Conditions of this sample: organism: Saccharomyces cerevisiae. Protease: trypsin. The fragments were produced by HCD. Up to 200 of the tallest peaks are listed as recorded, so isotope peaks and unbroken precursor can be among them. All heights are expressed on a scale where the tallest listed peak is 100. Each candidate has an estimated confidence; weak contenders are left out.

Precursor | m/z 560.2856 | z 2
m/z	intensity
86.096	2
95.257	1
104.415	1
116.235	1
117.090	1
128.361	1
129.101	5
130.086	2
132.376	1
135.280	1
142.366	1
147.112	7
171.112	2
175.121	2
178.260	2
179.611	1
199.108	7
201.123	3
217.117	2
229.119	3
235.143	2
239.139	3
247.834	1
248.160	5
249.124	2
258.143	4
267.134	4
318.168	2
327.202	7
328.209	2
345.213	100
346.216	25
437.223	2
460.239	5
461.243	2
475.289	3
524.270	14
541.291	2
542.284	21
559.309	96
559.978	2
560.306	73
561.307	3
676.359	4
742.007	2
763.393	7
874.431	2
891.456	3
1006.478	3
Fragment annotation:
| m/z | ion |
|---|---|
| 86.096 | L/I immonium |
| 129.101 | y1-H2O+ |
| 130.086 | y1-NH3+ |
| 147.112 | y1+ |
| 201.123 | a2+ |
| 229.119 | b2+ |
| 258.143 | y2-NH3+ |
| 437.223 | y8-H2O++ |
| 475.289 | y4+ |
| 676.359 | y6+ |
| 763.393 | y7+ |
| 874.431 | y8-NH3+ |
| 891.456 | y8+ |
| 1006.478 | y9+ |
Call: LDQSSNSLQK (confident)
Mods: none; Elemental formula: C45H78N14O19; Calculated monoisotopic mass: 1118.5568 Da; Precursor error: -0.1 ppm; Share of listed intensity explained: 11%; Bonds covered: 6 of 9; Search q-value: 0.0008; Measured neutral mass: 1118.557 Da